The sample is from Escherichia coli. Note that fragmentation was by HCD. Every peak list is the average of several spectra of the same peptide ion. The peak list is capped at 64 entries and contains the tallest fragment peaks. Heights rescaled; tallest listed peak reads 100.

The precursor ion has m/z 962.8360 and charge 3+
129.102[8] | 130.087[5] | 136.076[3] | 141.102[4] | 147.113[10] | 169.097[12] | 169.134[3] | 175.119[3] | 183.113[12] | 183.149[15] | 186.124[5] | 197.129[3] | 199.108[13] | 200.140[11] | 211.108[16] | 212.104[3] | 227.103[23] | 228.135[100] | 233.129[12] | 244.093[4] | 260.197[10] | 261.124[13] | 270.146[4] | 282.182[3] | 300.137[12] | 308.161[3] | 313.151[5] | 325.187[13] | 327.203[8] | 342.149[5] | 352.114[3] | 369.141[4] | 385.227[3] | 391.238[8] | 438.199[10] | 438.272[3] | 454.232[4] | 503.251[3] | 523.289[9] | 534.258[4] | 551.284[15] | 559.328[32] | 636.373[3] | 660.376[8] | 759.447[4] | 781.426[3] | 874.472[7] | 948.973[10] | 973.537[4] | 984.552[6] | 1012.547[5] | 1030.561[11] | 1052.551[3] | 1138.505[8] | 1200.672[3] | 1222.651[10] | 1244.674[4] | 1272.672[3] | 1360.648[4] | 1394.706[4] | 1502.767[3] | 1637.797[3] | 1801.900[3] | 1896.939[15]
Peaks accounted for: 129.10: y1-H2O, 130.09: y1-NH3, 136.08: Y immonium, 141.10: int. PA-CO, 147.11: y1, 169.10: int. PA, 169.13: int. VP-CO, 197.13: int. VP, 199.11: int. TP, 200.14: a2, 211.11: b2-NH3, 212.10: int. NP, 227.10: int. PE, 228.14: b2, 233.13: int. PY-CO, 244.09: int. EN, 260.20: y2, 261.12: int. PY, 270.15: int. TPA, 300.14: int. PAM, 325.19: int. NPI, 327.20: b3, 391.24: y3, 438.20: int. PENP, 438.27: int. NPII, 454.23: int. ENPI, 503.25: int. PYIE, 551.28: int. PENPI, 559.33: y5, 660.38: y6, 759.45: y7, 874.47: y8, 948.97: y18²⁺, 973.54: y9, 1012.55: y10-H2O, 1030.56: y10, 1200.67: y12, 1394.71: y14, 1896.94: y18
Proposed peptide: LNVPENPIIPYIEGDGIGVDVTPAMLK and a sodium ion in place of a proton (+21.982 Da), position not fixed by the fragments
Confidence: 0.99
Other candidates: n/a
Source protein: Isocitrate dehydrogenase [NADP] (icd, P08200); Protein's organism: Escherichia coli